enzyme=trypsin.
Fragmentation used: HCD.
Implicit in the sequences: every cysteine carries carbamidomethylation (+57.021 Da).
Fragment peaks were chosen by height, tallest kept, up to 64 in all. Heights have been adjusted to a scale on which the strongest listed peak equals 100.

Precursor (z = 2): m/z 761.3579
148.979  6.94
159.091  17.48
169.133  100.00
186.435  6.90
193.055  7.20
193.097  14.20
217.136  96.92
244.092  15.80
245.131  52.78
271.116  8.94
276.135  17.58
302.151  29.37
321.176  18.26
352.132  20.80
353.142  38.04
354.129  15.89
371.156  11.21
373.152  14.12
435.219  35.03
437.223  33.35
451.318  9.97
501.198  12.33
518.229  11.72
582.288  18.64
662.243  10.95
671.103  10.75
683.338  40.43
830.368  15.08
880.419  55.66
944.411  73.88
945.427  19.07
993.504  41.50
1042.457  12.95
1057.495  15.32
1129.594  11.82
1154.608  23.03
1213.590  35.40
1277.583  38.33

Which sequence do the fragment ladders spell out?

Precursor m/z = 761.3579, charge = 2+, neutral mass = 1520.701 Da.

y series | from C-terminus | start H2O + H+ (19.018):
y ion 321.176: +302.158 = an unread stretch
y ion 435.219: +114.043 = N
y ion 582.288: +147.069 = F
y ion 683.338: +101.050 = T
y ion 830.368: +147.030 = M(+15.99)
y ion 944.411: +114.043 = N
y ion 1057.495: +113.084 = L/I
y ion 1277.583: +220.088 = tentatively G + Y, order unknown
Gap between the last y ion and the whole peptide (MH+): 244.13 = tentatively F + P, or L/I + M, order unknown

Reading the b ions from the N-terminus, with a proton (1.007) as the start:
b2 245.131: +244.124 = tentatively F + P, or L/I + M, order unknown
b3 302.151: +57.020 = G

The complement of y 1057.495 lies 163.07 from b 302.151: Y

That gives [244.124 Da]GYLNM[Oxidation]TFN[302.158 Da]; these steps do not settle the rest. Leu and Ile weigh the same, so both are written L.

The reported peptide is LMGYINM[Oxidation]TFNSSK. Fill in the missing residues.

244.124: LM, 244.125 by calculation
302.158: SSK, 302.159 by calculation
The peptide's calculated mass is 1520.700 Da.

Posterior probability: 99%
Peak identities: 217.14 is a2, 245.13 is b2, 302.15 is b3, 321.18 is y3, 352.13 is internal MGY, 435.22 is y4, 582.29 is y5, 683.34 is y6, 830.37 is y7, 880.42 is y8-CH4SO, 944.41 is y8, 993.50 is y9-CH4SO, 1057.50 is y9, 1213.59 is y11-CH4SO, 1277.58 is y11